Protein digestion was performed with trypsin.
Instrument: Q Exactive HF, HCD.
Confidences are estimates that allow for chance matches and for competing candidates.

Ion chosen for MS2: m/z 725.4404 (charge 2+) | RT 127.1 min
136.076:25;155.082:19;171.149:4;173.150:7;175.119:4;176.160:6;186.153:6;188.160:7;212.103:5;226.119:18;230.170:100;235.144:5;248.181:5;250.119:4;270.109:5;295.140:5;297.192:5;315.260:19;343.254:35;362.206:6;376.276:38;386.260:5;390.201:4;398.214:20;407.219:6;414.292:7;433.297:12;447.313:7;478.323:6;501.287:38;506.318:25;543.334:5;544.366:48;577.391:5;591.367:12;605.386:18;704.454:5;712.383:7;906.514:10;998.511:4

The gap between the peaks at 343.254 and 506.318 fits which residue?
The step is 163.064; tyrosine (Y) has residue mass 163.063 and matches it.

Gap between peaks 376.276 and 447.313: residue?
The residue mass of alanine (A) is 71.037, which matches the gap of 71.037.

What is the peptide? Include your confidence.
1) (+229.16)-LYVVSDPAK(+229.16) (confidence 0.99)

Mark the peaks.
y1 +K(+229.16) 376.276; y2 +A 447.313; y3 +P 544.366; b1 +(+229.16)-L 343.254; b2 +Y 506.318; b3 +V 605.386; b4 +V 704.454; b6 +SD 906.514; a1 315.260; a2 478.323; a3 577.391; int. YVV 362.206; immonium Y 136.076; intact tag 230.170

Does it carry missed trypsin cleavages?
Zero.